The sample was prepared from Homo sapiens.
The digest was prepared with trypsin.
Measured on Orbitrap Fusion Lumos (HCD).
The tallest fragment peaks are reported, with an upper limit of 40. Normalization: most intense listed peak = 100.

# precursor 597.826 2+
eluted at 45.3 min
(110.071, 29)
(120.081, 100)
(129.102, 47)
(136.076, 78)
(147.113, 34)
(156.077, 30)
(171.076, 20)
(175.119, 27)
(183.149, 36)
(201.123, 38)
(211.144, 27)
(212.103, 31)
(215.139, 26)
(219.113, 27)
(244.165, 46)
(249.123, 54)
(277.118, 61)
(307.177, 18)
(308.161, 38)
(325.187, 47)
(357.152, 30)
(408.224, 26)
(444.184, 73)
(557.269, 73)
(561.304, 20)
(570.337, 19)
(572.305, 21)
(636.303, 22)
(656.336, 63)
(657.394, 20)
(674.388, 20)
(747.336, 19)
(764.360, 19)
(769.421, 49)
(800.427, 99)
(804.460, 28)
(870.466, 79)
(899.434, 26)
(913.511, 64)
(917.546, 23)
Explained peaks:
156.077: y1
357.152: y4
444.184: y5
557.269: y6
656.336: y7
769.421: y8
870.466: y9
212.103: b2
325.187: b3
307.177: b3-H2O
308.161: b3-NH3
408.224: b4-H2O
110.071: immonium H
Leading candidate: NPLTLVISGSGH [very strong]
Modifications: none | Molecular formula: C52H87N15O17 | Calculated mass: 1193.6404 Da | Cleavages seen: 8 of 11 | Source protein: Alanine--glyoxylate aminotransferase (AGXT, P21549) | Location: 72-83 | Measured neutral mass: 1193.637 Da | Peptide ends: one end was not made by the enzyme | Order taken from the database: N1-P2, G9-G11